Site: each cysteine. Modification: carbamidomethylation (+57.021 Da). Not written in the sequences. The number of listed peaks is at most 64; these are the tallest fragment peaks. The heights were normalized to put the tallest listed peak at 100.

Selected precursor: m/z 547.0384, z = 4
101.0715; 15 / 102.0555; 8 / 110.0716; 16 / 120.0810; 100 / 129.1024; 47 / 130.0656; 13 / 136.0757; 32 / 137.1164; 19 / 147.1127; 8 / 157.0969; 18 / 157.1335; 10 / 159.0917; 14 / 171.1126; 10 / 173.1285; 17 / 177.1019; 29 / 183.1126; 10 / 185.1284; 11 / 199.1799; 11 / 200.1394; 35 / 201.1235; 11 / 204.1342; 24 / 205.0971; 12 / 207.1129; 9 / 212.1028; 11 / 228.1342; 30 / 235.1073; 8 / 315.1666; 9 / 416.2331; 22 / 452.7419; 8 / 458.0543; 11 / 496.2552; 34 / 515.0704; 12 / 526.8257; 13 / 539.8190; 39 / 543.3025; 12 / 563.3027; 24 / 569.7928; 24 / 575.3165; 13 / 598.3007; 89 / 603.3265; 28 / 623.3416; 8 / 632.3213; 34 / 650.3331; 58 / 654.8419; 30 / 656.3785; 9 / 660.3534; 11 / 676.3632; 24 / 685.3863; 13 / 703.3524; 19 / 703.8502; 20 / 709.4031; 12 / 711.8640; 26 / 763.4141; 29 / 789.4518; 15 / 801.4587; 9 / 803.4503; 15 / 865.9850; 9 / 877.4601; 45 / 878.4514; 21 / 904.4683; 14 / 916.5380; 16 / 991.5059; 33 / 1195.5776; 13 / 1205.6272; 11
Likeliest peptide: KGMVFSINLGFSDLTNKEGK
Confidence: 0.99
Monoisotopic mass: 2184.1249 Da | Error: -0.2 ppm | Bonds covered: 14 of 19 | Protein's organism: Homo sapiens | Order taken from the database: K1-V4, N16-E18
Peak annotations: 147.1127 y1, 204.1342 y2, 575.3165 y5, 676.3632 y6, 789.4518 y7, 904.4683 y8, 452.7419 y8(2+), 991.5059 y9, 496.2552 y9(2+), 569.7928 y10(2+), 1195.5776 y11, 598.3007 y11(2+), 654.8419 y12(2+), 711.8640 y13(2+), 416.2331 b4, 563.3027 b5, 650.3331 b6, 763.4141 b7, 877.4601 b8, 129.1024 y1-H2O, 315.1666 y3-H2O, 703.3524 y13-NH3(2+), 632.3213 b6-H2O, 171.1126 internal-LG, 173.1285 internal-SI-CO, 177.1019 internal-GF-CO, 183.1126 internal-SI-H2O, 200.1394 internal-IN-CO, 201.1235 internal-SI, 205.0971 internal-GF, 207.1129 internal-FS-CO, 228.1342 internal-IN, 235.1073 internal-FS, 102.0555 immonium E, 120.0810 immonium F, 703.8502 y13-NH3(2+) isotope

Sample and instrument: This sample is of Homo sapiens origin. Sample conditions: strain: Jurkat; extract: K-GG peptide immunoprecipitation; method: SILAC triple labelling (light/medium/heavy), basic reversed-phase fractionation; fraction: basic reversed-phase fraction 1. Proteolytic enzyme: trypsin. For these spectra the fragmentation method was HCD.